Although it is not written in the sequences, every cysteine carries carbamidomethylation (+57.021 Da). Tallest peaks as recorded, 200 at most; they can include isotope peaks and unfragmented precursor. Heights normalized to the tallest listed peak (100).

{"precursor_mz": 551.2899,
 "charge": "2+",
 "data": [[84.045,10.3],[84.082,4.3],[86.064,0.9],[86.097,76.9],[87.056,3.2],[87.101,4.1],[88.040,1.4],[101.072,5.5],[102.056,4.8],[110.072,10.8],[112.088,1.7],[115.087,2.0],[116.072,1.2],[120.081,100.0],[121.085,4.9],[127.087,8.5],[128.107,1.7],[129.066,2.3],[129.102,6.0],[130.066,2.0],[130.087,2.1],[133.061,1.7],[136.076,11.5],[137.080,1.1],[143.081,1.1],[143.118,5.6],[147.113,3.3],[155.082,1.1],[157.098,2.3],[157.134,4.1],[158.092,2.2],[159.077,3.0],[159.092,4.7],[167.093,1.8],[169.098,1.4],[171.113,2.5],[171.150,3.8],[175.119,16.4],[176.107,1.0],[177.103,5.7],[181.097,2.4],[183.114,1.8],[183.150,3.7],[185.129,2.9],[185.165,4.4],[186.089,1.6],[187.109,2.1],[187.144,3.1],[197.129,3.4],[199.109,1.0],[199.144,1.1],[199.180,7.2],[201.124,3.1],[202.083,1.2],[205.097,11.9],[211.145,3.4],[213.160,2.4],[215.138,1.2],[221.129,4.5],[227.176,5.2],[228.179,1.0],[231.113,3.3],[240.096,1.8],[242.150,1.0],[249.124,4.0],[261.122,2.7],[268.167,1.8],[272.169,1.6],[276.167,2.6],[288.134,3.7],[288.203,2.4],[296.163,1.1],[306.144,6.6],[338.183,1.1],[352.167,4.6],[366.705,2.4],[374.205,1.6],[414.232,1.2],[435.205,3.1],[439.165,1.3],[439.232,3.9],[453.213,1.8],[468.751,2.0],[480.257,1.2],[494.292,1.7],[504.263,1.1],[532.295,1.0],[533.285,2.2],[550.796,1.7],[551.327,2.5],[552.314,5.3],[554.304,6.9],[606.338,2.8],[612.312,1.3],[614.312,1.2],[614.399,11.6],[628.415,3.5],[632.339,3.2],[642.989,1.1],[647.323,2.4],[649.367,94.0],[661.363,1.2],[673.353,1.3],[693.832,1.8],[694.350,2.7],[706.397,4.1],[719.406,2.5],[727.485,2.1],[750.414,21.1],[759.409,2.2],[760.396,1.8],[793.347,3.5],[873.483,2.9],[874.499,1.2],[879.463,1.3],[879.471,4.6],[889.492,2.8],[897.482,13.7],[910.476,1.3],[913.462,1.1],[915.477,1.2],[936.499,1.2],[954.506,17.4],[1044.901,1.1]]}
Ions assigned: 175.119 [y(1)], 276.167 [y(2)], 439.232 [y(3)], 649.367 [y(5)], 750.414 [y(6)], 897.482 [y(7)], 954.506 [y(8)], 205.097 [b(2)], 352.167 [b(3)], 453.213 [b(4)], 158.092 [y(1)-NH3], 632.339 [y(5)-NH3], 366.705 [y(6)-H2O++], 879.471 [y(7)-H2O], 936.499 [y(8)-H2O], 468.751 [y(8)-H2O++], 435.205 [b(4)-H2O], 177.103 [a(2)], 171.113 [TP-CO internal], 181.097 [TP-H2O internal], 183.150 [PL-CO internal], 199.109 [TP internal], 211.145 [PL internal], 221.129 [FT-CO internal], 231.113 [FT-H2O internal], 249.124 [FT internal], 288.134 [GFT-H2O internal], 306.144 [GFT internal], 374.205 [PLY internal], 86.097 [imm. L/I], 112.088 [imm. R-NH3], 120.081 [imm. F], 136.076 [imm. Y], 87.101 [imm. L/I isotope], 121.085 [imm. F isotope], 137.080 [imm. Y isotope]
Putative peptide: FGFTPLYTR
ID confidence: very high
Modifications: none
Elemental formula: C54H76N12O13
Theoretical neutral mass: 1100.5655 Da
Mass error: -0.2 ppm
Stretches of unproven order: P5-L6

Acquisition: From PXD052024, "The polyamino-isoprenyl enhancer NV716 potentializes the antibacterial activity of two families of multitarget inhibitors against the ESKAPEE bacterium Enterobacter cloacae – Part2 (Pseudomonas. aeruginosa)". This one is from Pseudomonas aeruginosa BWHPSA046. Recorded for this sample: strain: PAO1; material: total cell lysate; extract: streptavidin enrichment of desthiobiotin-clicked proteins. Digestion of the proteins employed trypsin. MS used: Q Exactive Plus. Note that fragments of known charge are reported as if singly charged.